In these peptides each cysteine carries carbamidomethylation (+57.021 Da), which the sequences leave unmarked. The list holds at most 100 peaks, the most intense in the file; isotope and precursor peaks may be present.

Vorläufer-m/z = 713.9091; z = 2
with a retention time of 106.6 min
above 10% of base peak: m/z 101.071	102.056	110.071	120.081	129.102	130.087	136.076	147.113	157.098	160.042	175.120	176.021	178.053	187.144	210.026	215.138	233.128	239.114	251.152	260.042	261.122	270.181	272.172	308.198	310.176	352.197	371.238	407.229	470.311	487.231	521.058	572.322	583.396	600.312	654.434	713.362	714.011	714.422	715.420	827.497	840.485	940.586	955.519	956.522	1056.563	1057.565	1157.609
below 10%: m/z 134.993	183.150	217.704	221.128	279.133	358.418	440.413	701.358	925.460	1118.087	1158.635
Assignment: FTTHILPPLPYK (high)
PTMs: none; Calculated monoisotopic mass: 1425.8020 Da; Cleavages seen: 5 of 11; Protein: G domain-containing protein (LtaPh_3551800, A0A640KTU8); Taxon: Leishmania tarentolae; Observed mass: 1425.804 Da
What each peak is: 407.229 is y3; 129.102 is y1-H2O; 110.071 is Imm-H; 147.113 is y1; 120.081 is Imm-F; 600.312 is b5; 827.497 is y7; 487.231 is b4; 940.586 is y8; 130.087 is y1-NH3; 136.076 is Imm-Y; 572.322 is a5; 310.176 is y2; 308.198 is LPP internal; 352.197 is THI internal; 221.128 is a2

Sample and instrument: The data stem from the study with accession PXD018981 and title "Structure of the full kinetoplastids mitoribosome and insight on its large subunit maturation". The study covers Leishmania tarentolae and Trypanosoma cruzi cruzi. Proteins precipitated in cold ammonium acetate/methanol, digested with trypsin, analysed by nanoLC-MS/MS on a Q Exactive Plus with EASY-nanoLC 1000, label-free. The peptides come from proteins digested with trypsin. Note that fragmentation was by HCD.